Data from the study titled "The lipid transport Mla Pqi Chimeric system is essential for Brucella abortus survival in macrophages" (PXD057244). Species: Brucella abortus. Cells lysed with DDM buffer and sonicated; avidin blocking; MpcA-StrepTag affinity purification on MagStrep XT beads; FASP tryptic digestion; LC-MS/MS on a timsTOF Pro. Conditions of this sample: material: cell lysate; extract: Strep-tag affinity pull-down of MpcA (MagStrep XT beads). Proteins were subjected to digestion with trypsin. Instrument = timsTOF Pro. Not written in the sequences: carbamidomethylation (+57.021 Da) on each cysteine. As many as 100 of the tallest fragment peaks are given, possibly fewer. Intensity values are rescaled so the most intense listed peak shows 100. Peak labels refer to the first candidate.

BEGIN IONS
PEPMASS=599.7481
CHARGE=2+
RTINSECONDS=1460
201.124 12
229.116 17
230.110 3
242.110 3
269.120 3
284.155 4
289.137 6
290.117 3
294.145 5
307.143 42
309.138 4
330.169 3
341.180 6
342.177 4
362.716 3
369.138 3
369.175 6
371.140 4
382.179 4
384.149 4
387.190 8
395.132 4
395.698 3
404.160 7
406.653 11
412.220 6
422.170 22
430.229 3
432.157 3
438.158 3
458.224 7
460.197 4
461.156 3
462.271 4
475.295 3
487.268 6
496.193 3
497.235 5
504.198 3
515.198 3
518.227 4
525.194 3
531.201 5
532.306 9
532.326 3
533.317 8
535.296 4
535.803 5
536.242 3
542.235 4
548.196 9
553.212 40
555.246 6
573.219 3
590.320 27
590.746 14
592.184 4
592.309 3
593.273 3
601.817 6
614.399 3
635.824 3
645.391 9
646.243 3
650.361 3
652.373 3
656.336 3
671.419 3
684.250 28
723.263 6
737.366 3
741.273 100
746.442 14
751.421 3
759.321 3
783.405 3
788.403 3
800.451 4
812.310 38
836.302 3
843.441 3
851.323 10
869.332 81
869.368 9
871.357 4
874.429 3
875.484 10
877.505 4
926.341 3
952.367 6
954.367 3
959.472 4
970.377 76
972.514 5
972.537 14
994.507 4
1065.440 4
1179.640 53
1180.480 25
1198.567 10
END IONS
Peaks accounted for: 201.124 -> a2 | 229.116 -> b2 | 290.117 -> y2-NH3 | 307.143 -> y2 | 330.169 -> b3 | 369.175 -> b4-H2O | 371.140 -> y6++ | 387.190 -> b4 | 404.160 -> y3-H2O | 406.653 -> y7++ | 422.170 -> y3 | 430.229 -> a5 | 458.224 -> b5 | 497.235 -> b6-H2O | 542.235 -> y10++ | 553.212 -> y4 | 590.746 -> precursor-H2O++ | 684.250 -> y5 | 723.263 -> y6-H2O | 741.273 -> y6 | 759.321 -> b8-H2O | 812.310 -> y7 | 851.323 -> y8-H2O | 869.332 -> y8 | 952.367 -> y9-H2O | 970.377 -> y9
Candidate: DLTGAGMMDCK
Estimated probability: 99%
Molecular formula: C46H79N13O18S3
Monoisotopic mass: 1197.4828 Da
Error: -1.0 ppm
Backbone bonds with an ion: 9 of 10
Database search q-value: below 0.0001
Source protein: Elongation factor Ts (tsf, Q57CX8)
Protein positions: 13-23
Taxon: Brucella abortus
Neutral mass: 1197.482 Da
Likely interfering peptide: QPPETIASGLGK (2+), giving 532.306 -> y6 | 645.391 -> y7 | 746.442 -> y8 | 875.484 -> y9 | 972.537 -> y10